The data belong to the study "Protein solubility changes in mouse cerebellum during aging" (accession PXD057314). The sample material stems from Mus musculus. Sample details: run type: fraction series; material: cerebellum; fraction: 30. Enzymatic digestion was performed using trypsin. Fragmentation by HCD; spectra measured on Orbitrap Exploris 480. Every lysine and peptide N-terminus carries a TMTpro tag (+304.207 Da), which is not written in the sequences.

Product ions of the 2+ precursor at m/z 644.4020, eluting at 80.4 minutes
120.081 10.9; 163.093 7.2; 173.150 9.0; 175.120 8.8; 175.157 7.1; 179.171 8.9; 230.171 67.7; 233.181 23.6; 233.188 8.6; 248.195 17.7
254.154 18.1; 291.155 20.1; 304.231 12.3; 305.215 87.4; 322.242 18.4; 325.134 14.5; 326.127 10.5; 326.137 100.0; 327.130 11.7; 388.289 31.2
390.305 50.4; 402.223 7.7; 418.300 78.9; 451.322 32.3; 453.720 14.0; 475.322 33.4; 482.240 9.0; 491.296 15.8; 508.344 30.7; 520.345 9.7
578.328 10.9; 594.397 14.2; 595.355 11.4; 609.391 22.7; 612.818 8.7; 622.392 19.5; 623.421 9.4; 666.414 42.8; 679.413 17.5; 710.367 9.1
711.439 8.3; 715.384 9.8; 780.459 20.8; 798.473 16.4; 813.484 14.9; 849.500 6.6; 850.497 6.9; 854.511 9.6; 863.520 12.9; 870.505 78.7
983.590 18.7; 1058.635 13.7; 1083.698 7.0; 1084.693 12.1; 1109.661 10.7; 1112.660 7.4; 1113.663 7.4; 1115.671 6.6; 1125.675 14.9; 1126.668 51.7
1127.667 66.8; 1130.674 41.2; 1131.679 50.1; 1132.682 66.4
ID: IGFGTGK
P(correct): 99%
Modifications: only the fixed ones; Chemical formula: C47[13C]14H100N10[15N]4O15; Theoretical neutral mass: 1286.7844 Da; Precursor error: +3.9 ppm; Matched intensity: 37%; From protein: Synaptotagmin-like protein 2 (Sytl2, Q99N50); Protein's organism: Mus musculus; Measured neutral mass: 1286.789 Da; Order taken from the database: none
Fragment annotation:
- whole tag, 305.22
- b1, 418.30
- y6, 870.51
- a1, 390.31
- y4, 666.41
- b2, 475.32
- y1, 451.32
- y2, 508.34
- y3, 609.39
- b5, 780.46
- b3, 622.39
- b4, 679.41
- y5, 813.48
- a3, 594.40
- imm. F, 120.08